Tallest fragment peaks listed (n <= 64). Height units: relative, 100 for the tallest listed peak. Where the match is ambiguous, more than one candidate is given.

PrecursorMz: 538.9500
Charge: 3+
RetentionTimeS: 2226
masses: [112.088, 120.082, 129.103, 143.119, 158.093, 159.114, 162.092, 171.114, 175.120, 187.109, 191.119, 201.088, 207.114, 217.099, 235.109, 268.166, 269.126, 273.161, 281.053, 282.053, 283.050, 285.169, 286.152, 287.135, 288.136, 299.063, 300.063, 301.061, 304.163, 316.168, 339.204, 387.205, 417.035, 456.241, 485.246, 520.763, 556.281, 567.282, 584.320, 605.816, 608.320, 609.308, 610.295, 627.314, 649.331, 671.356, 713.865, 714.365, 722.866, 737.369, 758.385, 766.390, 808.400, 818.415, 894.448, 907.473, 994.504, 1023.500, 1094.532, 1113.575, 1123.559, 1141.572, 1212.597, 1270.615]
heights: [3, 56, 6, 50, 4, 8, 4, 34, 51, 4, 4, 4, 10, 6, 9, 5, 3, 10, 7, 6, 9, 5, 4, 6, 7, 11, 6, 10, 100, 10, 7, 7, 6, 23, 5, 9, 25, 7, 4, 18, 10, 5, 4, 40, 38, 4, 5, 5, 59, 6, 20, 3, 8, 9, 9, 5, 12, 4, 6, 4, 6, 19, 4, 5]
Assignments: y2+ (304.163), y13++ (722.866), Imm-F (120.082), y1+ (175.120), a2+ (143.119), y5+ (627.314), y12++ (649.331), b2+ (171.114), y10++ (556.281), y8++ (456.241), y14++ (758.385), y11++ (605.816), int(FS-CO) (207.114), y9++ (520.763), int(FS) (235.109), y8-NH3+ (894.448), int(SV-CO) (159.114), b4-H2O+ (387.205), int(FS-H2O) (217.099), y10-NH3+ (1094.532), y2-NH3+ (287.135), y5-H2O+ (609.308), y13-H2O++ 13C (714.365), int(GAR) (285.169), y13-H2O++ (713.865), y1-NH3+ (158.093), int(SV) (187.109), y9-NH3+ (1023.500), y2-H2O+ (286.152), int(AE) (201.088), y6-NH3+ (766.390), Imm-R-NH3 (112.088)
Hits:
1) VAFSVAEGARPPEER	99%
Modified residues: none; Molecular formula: C70H111N21O23; Calculated mass: 1613.8162 Da; Precursor error: +7.4 ppm; Matched intensity: 74%; Source protein: Matrilin-4 (MATN4, O95460); Location: 123-137; Protein's organism: Homo sapiens; Measured neutral mass: 1613.828 Da; Residues the ladder does not order: G8-R10, P11-E13

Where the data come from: The analysed material came from Homo sapiens. Ion dissociation was performed by HCD.